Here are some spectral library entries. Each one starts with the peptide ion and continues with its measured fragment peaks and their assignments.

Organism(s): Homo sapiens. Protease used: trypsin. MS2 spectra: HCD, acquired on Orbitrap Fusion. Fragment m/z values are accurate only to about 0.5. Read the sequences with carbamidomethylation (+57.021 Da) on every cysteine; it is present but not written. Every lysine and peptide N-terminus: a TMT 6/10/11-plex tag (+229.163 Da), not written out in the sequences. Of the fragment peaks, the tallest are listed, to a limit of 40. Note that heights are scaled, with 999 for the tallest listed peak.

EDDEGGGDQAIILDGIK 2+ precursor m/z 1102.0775
230.17 999
231.09 204
248.27 195
359.31 222 b1
376.38 769 y1
377.30 176 y1 isotope
474.32 307 b2
490.65 205
546.42 819 y3
547.39 501
589.36 757 b3
590.40 220 b3 isotope
662.69 204
690.30 256 a4
723.31 179
757.13 212
774.49 299 y5
775.51 318 b5
776.58 350
795.87 175
797.04 182
803.75 197
837.57 193
857.57 174
869.51 173
888.77 277
908.51 281
947.48 221
957.04 187
1004.55 210 b8
1005.45 456
1006.48 391
1038.59 197
1094.54 360
1133.51 179
1134.56 186
1204.67 354
1318.67 253
1430.80 179
1659.94 193
Certainty: almost certain

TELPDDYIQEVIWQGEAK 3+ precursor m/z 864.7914
159.09 202 imm(W)
230.17 503
242.07 174
248.20 201
258.06 261
326.29 207
345.34 203
376.31 671 y1
447.37 361 y2
458.31 204
460.40 178 b2
545.54 196
573.42 382 b3
574.29 177 b3 isotope
576.36 202 y3
580.27 200
628.79 206
633.45 673 y4
634.43 351 y4 isotope
662.03 215
701.49 188
717.76 295 b10^2
730.42 384
731.38 169
743.45 156 y5-18
744.49 223 y5-17
761.51 403 y5
762.38 200 y5 isotope
786.51 170
793.53 181
900.55 999 b6
901.49 366 b6 isotope
902.45 182
942.58 221
947.72 509 y6
1060.65 204 y7
1063.53 825 b7
1064.52 669 b7 isotope
1176.68 485 b8
1177.67 352 b8 isotope
Certainty: almost certain

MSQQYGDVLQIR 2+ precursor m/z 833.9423
175.14 475 y1
230.17 999
248.17 151
288.20 117 y2
315.26 113
333.25 197 a1
361.21 313 b1
376.31 230
416.34 112 y3
443.32 136
448.27 134 b2
511.84 118
529.35 133 y4
548.42 125 a3
576.35 203 b3
593.40 118
602.45 127
603.39 117
628.48 734 y5
629.41 118 y5 isotope
676.39 199 a4
704.37 290 b4
711.15 118
739.50 246
800.50 140 y7
867.49 193 b5
961.57 200
963.61 137 y8
1039.57 607 b7
1091.71 131 y9
1138.67 214 b8
1219.76 150 y10
1251.72 181 b9
1306.81 328 y11
1437.81 144
1508.90 279
1509.90 480
1510.90 206
1511.93 277
1512.91 332
Certainty: almost certain

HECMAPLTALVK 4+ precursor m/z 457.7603
157.13 56
183.14 144
185.10 78
211.17 81
230.20 218
248.23 84
294.25 487
295.18 51
312.25 84
314.79 96
328.73 381 b3^2
348.68 85
367.28 65 b1
371.30 63
375.49 81
376.30 999 y1
377.32 172 y1 isotope
380.37 116
384.45 59
393.43 54
394.32 340 b4^2
429.72 505 b5^2
430.34 171
433.14 56
474.36 117
475.44 830 y2
476.36 164 y2 isotope
478.38 184 b6^2 or b2-18
490.26 51
576.46 127 b8-18^2
588.49 192 y3
636.38 62
656.34 121 b3
659.53 66 y4
759.44 88 a4
787.43 225 b4
788.40 63 b4 isotope
830.40 108 a5
858.46 956 b5
859.45 301 b5 isotope
Certainty: almost certain

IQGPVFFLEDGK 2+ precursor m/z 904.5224
173.14 136
229.18 169
230.18 999
231.22 130
248.16 224
315.25 229 a1
343.30 297 b1
376.42 251 y1
433.35 474 y2
457.45 129
471.43 311 b2
473.32 213
528.40 310 b3
529.42 176
544.35 131
548.23 139 y3
590.25 195
613.50 149
642.50 204
652.13 171
673.94 132
677.37 214 y4
696.48 210 a5
715.17 165
724.48 170 b5
740.47 139
777.64 134
790.60 156 y5
870.46 137
871.43 185 b6
872.60 155
937.59 206 y6
1018.53 157 b7
1084.68 152 y7
1120.82 136
1337.77 154 y10
1375.87 219 b10
1650.03 130
1651.04 138
1652.01 145
Certainty: almost certain

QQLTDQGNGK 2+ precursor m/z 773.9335
186.15 131
230.23 999
248.23 218
330.23 263 a1
358.24 495 b1
376.36 409 y1
433.32 211 y2
486.37 538 b2
560.39 163
571.49 161 a3
577.05 133
594.12 169
599.36 327 b3
600.20 135 b3 isotope
604.39 217 y4
636.76 123
656.47 136
659.38 124
677.29 142
700.50 182 b4
714.51 163 y5-18
715.53 311
732.47 408 y5
742.13 248
752.51 125
765.35 364 precursor-18^2
815.55 626 b5
847.45 214 y6
848.51 158
943.62 127 b6
948.55 321 y7
1061.60 185 y8
1114.73 122 b8
1172.67 125 y9-17
1189.69 264 y9
1388.81 281
1389.81 438
1390.88 197
1391.88 322
1392.86 382
Certainty: almost certain